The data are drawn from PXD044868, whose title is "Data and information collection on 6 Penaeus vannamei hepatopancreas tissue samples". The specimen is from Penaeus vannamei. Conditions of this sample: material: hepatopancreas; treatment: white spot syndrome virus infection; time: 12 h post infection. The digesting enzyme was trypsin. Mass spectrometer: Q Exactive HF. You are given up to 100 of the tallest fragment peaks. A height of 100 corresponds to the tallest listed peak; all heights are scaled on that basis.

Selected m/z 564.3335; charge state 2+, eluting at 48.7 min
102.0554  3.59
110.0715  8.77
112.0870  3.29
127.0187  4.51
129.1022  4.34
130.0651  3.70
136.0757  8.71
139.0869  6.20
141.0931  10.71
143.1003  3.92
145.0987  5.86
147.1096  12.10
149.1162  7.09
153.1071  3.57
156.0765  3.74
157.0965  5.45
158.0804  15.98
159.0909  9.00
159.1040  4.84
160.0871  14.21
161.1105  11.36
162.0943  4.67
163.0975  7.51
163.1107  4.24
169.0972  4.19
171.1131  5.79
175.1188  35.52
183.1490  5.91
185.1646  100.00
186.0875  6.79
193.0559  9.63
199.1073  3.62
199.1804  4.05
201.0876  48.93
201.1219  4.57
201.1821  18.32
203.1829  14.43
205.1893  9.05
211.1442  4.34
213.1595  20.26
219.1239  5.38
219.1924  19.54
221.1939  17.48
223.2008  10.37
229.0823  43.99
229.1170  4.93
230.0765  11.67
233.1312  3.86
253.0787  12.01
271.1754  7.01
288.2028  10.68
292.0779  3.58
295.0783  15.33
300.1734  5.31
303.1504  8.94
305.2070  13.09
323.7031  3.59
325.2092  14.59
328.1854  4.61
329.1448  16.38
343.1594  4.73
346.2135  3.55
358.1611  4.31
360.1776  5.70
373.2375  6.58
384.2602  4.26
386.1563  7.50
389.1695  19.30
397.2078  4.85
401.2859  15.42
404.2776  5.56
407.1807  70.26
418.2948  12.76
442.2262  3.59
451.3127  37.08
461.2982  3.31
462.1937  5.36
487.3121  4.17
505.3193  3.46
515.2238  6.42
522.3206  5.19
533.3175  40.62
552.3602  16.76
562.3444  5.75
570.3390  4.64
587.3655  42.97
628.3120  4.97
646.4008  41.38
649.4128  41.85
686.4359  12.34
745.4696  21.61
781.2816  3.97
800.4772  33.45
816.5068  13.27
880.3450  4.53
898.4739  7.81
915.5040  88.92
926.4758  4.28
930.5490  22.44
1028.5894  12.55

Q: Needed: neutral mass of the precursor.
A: Neutral mass: 1126.652 Da; formula: (m/z − 1.00728) × 2.

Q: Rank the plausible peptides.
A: VIDNVWLIR [confident, 99%]

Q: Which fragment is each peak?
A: 185.1646 a2, 915.5040 y7, 587.3655 y4, 175.1188 y1, 800.4772 y6, 213.1595 b2, 329.1448 internal DNV, 401.2859 y3, 1028.5894 y8, 686.4359 y5, 288.2028 y2, 159.0909 imm. W, 898.4739 y7-NH3, 271.1754 y2-NH3, 515.2238 internal DNVW, 343.1594 internal IDN, 570.3390 y4-NH3, 328.1854 b3, 384.2602 y3-NH3, 442.2262 b4, 112.0870 imm. R-NH3

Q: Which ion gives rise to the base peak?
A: That's a2 at m/z 185.1646, in other words the first 2 residues (VI), charge 1+, minus CO.

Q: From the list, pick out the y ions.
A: y1, y2, y3, y4, y5, y6, y7 and y8.

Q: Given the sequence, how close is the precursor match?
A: With a calculated m/z of 564.3322, the error comes to +2.3 ppm.

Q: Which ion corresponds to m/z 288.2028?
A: The ion observed at m/z 288.2028 is y2. It represents the last 2 residues (IR), charge 1+.